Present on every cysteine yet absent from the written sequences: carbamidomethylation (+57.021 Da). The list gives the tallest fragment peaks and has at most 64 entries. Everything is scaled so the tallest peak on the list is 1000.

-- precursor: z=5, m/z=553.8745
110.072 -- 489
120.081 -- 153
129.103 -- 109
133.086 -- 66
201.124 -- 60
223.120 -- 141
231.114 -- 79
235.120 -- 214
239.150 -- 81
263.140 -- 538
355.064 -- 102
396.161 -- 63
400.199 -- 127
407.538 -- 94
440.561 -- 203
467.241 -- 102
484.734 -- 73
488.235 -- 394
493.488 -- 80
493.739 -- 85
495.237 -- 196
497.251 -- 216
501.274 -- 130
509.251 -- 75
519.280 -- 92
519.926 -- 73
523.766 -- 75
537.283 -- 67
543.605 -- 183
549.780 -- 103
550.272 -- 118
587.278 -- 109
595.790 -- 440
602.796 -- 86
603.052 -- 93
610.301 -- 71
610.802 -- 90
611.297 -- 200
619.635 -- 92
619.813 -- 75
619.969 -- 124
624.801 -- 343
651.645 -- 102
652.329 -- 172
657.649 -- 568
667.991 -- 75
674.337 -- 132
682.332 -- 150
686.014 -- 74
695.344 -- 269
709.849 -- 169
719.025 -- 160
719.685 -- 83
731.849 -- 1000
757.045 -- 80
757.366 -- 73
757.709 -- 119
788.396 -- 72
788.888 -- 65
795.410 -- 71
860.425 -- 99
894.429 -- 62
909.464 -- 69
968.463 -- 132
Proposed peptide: (-17.03)-QFVHPEHRSFVDLSGHNLANPHPF (0.99)
Molecular formula: C127H177N37O34
Explained intensity: 72%
Bond coverage: 13 of 23
Source protein: Calsyntenin-1 (CLSTN1, O94985)
Position in protein: 830-853
Assigned peaks:
| m/z | ion |
|---|---|
| 731.849 | b12²⁺ |
| 657.649 | b17³⁺ |
| 263.140 | y2 |
| 110.072 | imm(H) |
| 595.790 | y11²⁺ |
| 488.235 | b12³⁺ |
| 624.801 | b10²⁺ |
| 695.344 | b18³⁺ |
| 497.251 | y4 |
| 235.120 | int HP |
| 611.297 | y5 |
| 495.237 | b4 |
| 652.329 | y12²⁺ |
| 709.849 | y13²⁺ |
| 719.025 | b19³⁺ |
| 120.081 | imm(F) |
| 682.332 | y6 |
| 674.337 | b11²⁺ |
| 400.199 | y3 |
| 619.969 | b16³⁺ iso1 |
| 757.709 | y20³⁺ |
| 550.272 | p-H2O⁵⁺ |
| 587.278 | y11-NH3²⁺ |
| 467.241 | a4 |
| 860.425 | b15²⁺ |
| 619.635 | b16³⁺ |
| 757.045 | b20³⁺ |
| 231.114 | a2 |
| 523.766 | y9²⁺ |
| 788.396 | b13²⁺ |
| 795.410 | y7 |
| 909.464 | y8 |
| 396.161 | int SGHN |
| 201.124 | int LS |

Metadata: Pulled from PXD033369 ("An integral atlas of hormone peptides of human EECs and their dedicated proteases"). This one is from Homo sapiens. Conditions of this sample: genotype: wild type. Digestion enzyme: none used. MS used: Orbitrap Exploris 480.